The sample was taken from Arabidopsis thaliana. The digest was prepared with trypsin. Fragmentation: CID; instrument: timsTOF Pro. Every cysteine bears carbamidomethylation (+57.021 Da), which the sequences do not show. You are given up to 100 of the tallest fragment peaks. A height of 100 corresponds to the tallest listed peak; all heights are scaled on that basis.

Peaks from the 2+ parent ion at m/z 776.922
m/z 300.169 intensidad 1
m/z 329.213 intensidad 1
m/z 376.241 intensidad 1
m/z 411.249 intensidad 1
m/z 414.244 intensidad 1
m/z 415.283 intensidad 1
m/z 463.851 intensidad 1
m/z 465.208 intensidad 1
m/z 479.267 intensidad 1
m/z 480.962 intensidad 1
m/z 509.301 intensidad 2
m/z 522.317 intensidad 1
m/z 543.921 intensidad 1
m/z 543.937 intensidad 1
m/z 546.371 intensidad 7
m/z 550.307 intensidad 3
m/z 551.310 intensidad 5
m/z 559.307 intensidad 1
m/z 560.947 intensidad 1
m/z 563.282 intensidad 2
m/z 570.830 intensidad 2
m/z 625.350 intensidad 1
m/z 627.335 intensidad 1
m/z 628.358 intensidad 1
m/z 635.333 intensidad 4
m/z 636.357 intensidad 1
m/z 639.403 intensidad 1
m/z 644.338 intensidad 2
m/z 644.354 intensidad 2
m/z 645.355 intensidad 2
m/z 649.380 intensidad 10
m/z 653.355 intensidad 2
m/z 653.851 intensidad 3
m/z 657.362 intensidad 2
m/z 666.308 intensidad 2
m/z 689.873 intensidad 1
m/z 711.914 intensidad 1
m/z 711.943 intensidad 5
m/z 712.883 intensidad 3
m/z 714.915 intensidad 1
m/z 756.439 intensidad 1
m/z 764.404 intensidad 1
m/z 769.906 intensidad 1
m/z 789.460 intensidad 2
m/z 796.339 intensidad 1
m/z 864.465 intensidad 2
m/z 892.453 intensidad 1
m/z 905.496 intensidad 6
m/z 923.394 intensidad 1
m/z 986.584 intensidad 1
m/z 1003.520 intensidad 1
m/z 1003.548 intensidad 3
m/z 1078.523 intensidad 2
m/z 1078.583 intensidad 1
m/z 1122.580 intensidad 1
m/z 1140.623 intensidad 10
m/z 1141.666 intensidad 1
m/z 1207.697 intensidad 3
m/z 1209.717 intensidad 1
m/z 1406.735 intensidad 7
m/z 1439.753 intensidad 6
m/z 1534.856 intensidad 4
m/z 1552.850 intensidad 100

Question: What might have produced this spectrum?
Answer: IGIEHVDGADAKVTK
Match confidence: 99%
Other possibilities: none

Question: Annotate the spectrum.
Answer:
- 329.213: y3-H2O
- 479.267: int(IEHV)
- 546.371: y5
- 550.307: b5
- 635.333: y12++
- 644.338: b13-H2O++
- 644.354: y6-NH3
- 649.380: b6
- 653.355: b13++
- 653.851: b13++ iso1
- 764.404: b7
- 789.460: y8
- 864.465: a9
- 892.453: b9
- 1003.548: y10
- 1078.523: b11
- 1122.580: y11-H2O
- 1140.623: y11
- 1406.735: b14
- 1439.753: y14
- 1552.850: parent